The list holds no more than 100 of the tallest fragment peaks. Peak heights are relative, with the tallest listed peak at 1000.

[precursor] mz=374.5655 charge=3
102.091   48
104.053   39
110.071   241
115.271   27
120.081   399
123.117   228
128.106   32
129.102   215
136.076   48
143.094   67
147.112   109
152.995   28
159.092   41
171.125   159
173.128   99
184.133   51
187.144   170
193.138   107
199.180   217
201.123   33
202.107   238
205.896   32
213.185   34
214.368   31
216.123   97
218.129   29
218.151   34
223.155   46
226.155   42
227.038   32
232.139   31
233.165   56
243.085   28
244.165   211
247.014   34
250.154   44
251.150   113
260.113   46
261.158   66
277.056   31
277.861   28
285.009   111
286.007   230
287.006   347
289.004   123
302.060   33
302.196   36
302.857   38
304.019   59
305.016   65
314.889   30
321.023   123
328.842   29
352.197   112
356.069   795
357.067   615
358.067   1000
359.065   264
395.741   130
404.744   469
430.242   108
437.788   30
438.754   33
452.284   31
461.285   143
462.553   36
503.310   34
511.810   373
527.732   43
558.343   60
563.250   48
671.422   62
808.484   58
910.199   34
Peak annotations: {"y1": 147.11, "y2": 244.17, "y3": 430.24, "y4": 558.34, "y5": 671.42, "y6": 808.48, "y6++": 404.74, "y7++": 461.29, "y8++": 511.81, "b2": 201.12, "y1-H2O": 129.10, "y2-H2O": 226.16, "a2": 173.13, "TLH internal": 352.20, "immonium H": 110.07, "immonium W": 159.09}
Candidates: {"VTLHIKWPK": "very high"}
Precursor mass error: -0.9 ppm
Share of listed intensity explained: 25%
Bond coverage: 8 of 8
Neutral mass: 1120.675 Da
Order not fixed by the main ion series: none

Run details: organism=Homo sapiens. Experimental condition: extract: K-GG peptide immunoprecipitation; dose: 1 mg protein input. Proteolysis: trypsin. These are HCD spectra.